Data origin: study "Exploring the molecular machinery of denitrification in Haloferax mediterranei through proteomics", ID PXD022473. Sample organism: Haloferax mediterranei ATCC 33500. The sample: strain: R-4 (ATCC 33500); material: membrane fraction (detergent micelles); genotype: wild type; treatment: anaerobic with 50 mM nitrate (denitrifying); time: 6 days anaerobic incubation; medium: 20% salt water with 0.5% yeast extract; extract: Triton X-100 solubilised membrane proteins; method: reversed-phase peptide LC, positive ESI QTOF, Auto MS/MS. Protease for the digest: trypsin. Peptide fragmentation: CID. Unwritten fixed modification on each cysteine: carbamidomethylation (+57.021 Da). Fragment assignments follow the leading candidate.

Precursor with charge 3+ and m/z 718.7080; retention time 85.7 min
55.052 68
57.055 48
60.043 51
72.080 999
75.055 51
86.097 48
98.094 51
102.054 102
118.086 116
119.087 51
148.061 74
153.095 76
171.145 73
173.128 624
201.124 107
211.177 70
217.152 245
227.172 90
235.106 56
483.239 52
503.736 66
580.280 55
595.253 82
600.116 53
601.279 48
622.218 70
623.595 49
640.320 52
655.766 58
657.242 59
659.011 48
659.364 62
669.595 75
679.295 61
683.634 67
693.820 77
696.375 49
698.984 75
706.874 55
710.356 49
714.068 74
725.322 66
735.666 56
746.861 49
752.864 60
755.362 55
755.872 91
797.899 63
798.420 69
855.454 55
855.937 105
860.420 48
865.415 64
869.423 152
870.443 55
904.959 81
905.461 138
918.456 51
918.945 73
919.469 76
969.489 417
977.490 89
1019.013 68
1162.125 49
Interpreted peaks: 118.086 -> y1; 217.152 -> y2; 659.364 -> y6; 977.490 -> y17^2+; 201.124 -> b2; 797.899 -> b14^2+; 904.959 -> b16^2+; 969.489 -> b17^2+; 1019.013 -> b18^2+; 173.128 -> a2; 72.080 -> V immonium; 86.097 -> L/I immonium; 102.054 -> E immonium; 905.461 -> b16^2+ isotope
Peptide: TVPTFHLAVERDEVDVEVV
Confidence: highly likely, 90%
Runners-up: n/a
PTMs: none
From protein: Uncharacterized protein (HFX_1464, I3R4L2)
Species: Haloferax mediterranei
Precursor neutral mass: 2153.102 Da